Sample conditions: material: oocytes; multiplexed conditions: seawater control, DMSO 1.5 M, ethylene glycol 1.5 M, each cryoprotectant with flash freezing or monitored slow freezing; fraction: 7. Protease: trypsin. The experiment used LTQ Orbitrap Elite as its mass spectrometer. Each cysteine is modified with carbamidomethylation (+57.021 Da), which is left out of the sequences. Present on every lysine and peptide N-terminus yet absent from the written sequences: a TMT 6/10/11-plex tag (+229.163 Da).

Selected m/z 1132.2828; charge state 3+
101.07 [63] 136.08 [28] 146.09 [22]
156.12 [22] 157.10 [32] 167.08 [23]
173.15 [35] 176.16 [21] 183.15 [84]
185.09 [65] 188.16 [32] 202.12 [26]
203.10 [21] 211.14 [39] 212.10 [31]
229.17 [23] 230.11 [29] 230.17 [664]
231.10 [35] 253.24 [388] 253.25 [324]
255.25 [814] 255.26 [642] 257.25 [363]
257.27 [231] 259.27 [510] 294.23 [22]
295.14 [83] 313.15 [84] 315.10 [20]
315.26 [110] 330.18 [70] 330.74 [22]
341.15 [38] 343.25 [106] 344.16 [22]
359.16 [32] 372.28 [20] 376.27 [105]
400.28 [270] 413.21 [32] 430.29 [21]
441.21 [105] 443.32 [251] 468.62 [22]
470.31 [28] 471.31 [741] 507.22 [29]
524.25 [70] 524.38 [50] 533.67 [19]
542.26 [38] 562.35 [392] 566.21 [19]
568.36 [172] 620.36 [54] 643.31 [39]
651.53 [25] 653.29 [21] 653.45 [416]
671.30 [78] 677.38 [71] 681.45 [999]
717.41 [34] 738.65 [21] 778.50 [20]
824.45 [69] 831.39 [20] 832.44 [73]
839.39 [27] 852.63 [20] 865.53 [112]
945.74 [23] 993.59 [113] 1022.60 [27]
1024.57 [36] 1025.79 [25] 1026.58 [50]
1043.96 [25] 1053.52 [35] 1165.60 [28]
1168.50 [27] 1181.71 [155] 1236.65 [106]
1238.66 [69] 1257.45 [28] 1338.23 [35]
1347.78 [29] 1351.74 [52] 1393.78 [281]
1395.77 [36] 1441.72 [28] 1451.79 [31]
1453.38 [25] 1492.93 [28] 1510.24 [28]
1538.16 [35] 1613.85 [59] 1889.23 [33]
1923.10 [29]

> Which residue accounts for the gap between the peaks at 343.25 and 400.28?
Delta = 57.03; match: glycine (G) (residue mass 57.02).

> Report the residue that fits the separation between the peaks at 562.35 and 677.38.
Subtraction gives 115.03, which matches the residue mass of aspartate (D) (115.03).

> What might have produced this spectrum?
LGAPIPSQQTEVSMLGYPDKFDWK, 99%

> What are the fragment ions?
376.27: y1 | 562.35: y2 | 677.38: y3 | 824.45: y4 | 1181.71: y5 | 1393.78: y7 | 343.25: b1 | 400.28: b2 | 471.31: b3 | 568.36: b4 | 681.45: b5 | 778.50: b6 | 865.53: b7 | 993.59: b8 | 1351.74: b11 | 315.26: a1 | 372.28: a2 | 443.32: a3 | 653.45: a5 | 295.14: PSQ-H2O internal | 313.15: PSQ internal | 341.15: QTE-H2O internal | 344.16: SQQ internal | 359.16: QTE internal | 441.21: PSQQ internal | 542.26: PSQQT internal | 620.36: DKF internal | 671.30: PSQQTE internal | 717.41: PDKF internal | 832.44: PDKFD internal | 101.07: imm(Q) | 136.08: imm(Y) | 230.17: whole tag

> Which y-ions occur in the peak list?
y1, y2, y3, y4, y5 and y7.

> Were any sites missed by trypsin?
1 skipped, after K20.

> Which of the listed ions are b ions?
b1, b2, b3, b4, b5, b6, b7, b8 and b11.

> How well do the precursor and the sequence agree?
Calculated m/z: 1132.2823; error: +0.4 ppm.